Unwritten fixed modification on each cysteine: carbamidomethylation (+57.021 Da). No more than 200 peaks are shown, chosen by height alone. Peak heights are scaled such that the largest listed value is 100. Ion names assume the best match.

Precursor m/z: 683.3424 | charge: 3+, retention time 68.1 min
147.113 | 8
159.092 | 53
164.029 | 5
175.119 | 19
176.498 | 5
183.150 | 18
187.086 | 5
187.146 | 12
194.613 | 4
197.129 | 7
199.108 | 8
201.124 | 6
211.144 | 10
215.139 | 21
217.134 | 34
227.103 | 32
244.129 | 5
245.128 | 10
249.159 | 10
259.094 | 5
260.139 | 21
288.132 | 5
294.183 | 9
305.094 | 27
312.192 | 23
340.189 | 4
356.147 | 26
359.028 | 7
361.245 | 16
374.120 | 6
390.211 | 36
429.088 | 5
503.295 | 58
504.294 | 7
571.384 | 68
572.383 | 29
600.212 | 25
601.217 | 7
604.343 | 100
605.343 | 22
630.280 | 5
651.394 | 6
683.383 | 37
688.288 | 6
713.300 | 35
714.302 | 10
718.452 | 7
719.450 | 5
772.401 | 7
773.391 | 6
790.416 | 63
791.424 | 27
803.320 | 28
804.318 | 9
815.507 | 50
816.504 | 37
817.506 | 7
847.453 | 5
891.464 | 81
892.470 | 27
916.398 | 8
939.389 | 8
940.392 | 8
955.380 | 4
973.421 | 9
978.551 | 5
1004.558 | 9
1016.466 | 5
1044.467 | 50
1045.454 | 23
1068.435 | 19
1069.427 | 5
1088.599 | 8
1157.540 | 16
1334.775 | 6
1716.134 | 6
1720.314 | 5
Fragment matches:
y_1 175.119
y_3 390.211
y_4 503.295
y_5 604.343
y_6 790.416
y_7 891.464
y_8 1004.558
b_2 244.129
b_3 2+ 187.086
b_5 688.288
b_6 803.320
b_7 916.398
b_8 973.421
b_9 1044.467
b_10 1157.540
y_6-H2O 772.401
y_6-NH3 773.391
b_2-NH3 227.103
b_3-NH3 356.147
a_9 1016.466
IT-CO internal 187.146
IT-H2O internal 197.129
IT internal 215.139
EE internal 259.094
TW-CO internal 260.139
TW internal 288.132
DEE internal 374.120
imm W 159.092
y_4 isotope 504.294
y_5 isotope 605.343
y_6 isotope 791.424
b_6 isotope 804.318
y_7 isotope 892.470
Ranked matches:
1. KDEEWDIGAITWTLTNR | very strong, 99%
Modifications: none | Formula: C91H138N24O30 | Calculated monoisotopic mass: 2047.0011 Da | Share of listed intensity explained: 55% | Species: Sordaria macrospora | Measured neutral mass: 2047.005 Da

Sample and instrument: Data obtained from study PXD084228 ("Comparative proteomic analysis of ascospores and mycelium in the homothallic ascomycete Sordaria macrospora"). Organism: Sordaria macrospora. The sample: genotype: wild type; medium: SWG medium. The protease here was trypsin. Instrument used: Q Exactive HF. Fragmentation used: HCD.